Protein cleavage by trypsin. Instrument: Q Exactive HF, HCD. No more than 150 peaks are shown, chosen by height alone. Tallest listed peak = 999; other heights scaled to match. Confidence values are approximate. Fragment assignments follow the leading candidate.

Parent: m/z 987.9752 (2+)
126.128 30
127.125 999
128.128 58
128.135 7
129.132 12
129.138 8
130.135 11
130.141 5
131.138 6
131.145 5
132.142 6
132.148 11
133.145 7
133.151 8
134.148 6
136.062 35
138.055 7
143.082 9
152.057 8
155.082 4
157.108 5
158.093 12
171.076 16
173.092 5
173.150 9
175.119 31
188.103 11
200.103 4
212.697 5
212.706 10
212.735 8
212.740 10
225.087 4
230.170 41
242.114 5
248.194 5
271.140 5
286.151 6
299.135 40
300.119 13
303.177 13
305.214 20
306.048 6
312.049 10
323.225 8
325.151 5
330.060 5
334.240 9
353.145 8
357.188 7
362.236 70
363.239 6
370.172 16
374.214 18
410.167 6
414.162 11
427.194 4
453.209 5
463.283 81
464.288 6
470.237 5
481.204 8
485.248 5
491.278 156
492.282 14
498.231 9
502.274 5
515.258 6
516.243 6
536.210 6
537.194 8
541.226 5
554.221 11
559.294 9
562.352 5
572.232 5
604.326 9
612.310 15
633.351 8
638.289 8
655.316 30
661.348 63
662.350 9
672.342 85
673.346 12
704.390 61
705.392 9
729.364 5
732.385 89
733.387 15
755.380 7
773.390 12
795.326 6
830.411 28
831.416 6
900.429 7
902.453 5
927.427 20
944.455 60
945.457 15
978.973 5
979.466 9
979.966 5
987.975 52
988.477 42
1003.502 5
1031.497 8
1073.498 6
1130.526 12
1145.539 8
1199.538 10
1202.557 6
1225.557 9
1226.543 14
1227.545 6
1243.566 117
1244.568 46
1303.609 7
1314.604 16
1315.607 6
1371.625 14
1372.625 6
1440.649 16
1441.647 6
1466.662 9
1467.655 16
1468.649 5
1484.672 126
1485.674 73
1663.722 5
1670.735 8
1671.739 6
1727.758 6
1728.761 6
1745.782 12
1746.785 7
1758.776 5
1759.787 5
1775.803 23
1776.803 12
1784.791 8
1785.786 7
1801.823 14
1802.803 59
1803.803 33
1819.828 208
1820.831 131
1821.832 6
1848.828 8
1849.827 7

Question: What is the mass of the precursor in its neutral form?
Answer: 1973.936 Da, which is the difference m/z − 1.00728 multiplied by 2.

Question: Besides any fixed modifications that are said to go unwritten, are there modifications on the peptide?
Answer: Yes, specifically a TMTpro tag on the N-terminus, oxidation on P3, oxidation on P6 and oxidation on P12.

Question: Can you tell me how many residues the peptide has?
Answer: A total of 18 residues.

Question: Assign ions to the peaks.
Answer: {"126.128": "reporter ion", "127.125": "reporter ion", "128.128": "reporter ion", "128.135": "reporter ion", "129.132": "reporter ion", "129.138": "reporter ion", "130.135": "reporter ion", "130.141": "reporter ion", "131.138": "reporter ion", "131.145": "reporter ion", "132.142": "reporter ion", "132.148": "reporter ion", "133.145": "reporter ion", "133.151": "reporter ion", "134.148": "reporter ion", "143.082": "int(P(+15.99)G-CO)", "157.108": "y1-H2O", "158.093": "y1-NH3", "171.076": "int(P(+15.99)G)", "175.119": "y1", "200.103": "int(QA)", "242.114": "int(P(+15.99)GA)", "286.151": "y3-NH3", "299.135": "int(P(+15.99)GQ)", "300.119": "int(EP(+15.99)G)", "303.177": "y3", "305.214": "cleaved tag", "334.240": "a1", "357.188": "y4-NH3", "362.236": "b1", "363.239": "b1 13C", "370.172": "int(P(+15.99)GQA)", "374.214": "y4", "414.162": "int(P(+15.99)GEN)", "427.194": "int(P(+15.99)GQAG)", "463.283": "a2", "464.288": "a2 13C", "485.248": "y5-NH3", "491.278": "b2", "492.282": "b2 13C", "498.231": "int(P(+15.99)GQAGA)", "502.274": "y5", "541.226": "int(P(+15.99)GAP(+15.99)GE)", "559.294": "y6", "572.232": "int(P(+15.99)GENGT)", "604.326": "b3", "633.351": "a4", "655.316": "y7-NH3", "661.348": "b4", "662.350": "b4 13C", "672.342": "y7", "673.346": "y7 13C", "704.390": "a5", "705.392": "a5 13C", "732.385": "b5", "733.387": "b5 13C", "755.380": "y8-H2O", "773.390": "y8", "830.411": "y9", "831.416": "y9 13C", "902.453": "b7", "927.427": "y10-NH3", "944.455": "y10", "945.457": "y10 13C", "978.973": "p-H2O^2", "979.466": "p-NH3^2", "979.966": "p-NH3^2 13C", "987.975": "p^2", "988.477": "p^2 13C", "1003.502": "a8", "1031.497": "b8", "1073.498": "y11", "1130.526": "y12", "1145.539": "b9", "1202.557": "b10", "1225.557": "y13-H2O", "1226.543": "y13-NH3", "1227.545": "y13-NH3 13C", "1243.566": "y13", "1244.568": "y13 13C", "1303.609": "b11", "1314.604": "y14", "1315.607": "y14 13C", "1371.625": "y15", "1372.625": "y15 13C", "1466.662": "y16-H2O", "1467.655": "y16-NH3", "1468.649": "y16-NH3 13C", "1484.672": "y16", "1485.674": "y16 13C"}

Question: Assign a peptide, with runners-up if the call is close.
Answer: (+304.21)-GEP(+15.99)GAP(+15.99)GENGTP(+15.99)GQAGAR, probable

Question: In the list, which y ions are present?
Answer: y1, y3, y4, y5, y6, y7, y8, y9, y10, y11, y12, y13, y14, y15 and y16.

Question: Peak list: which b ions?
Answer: b1, b2, b3, b4, b5, b7, b8, b9, b10 and b11.

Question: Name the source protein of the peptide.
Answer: Collagen alpha-2(I) chain (Col1a2, Q01149), residues 205 to 222.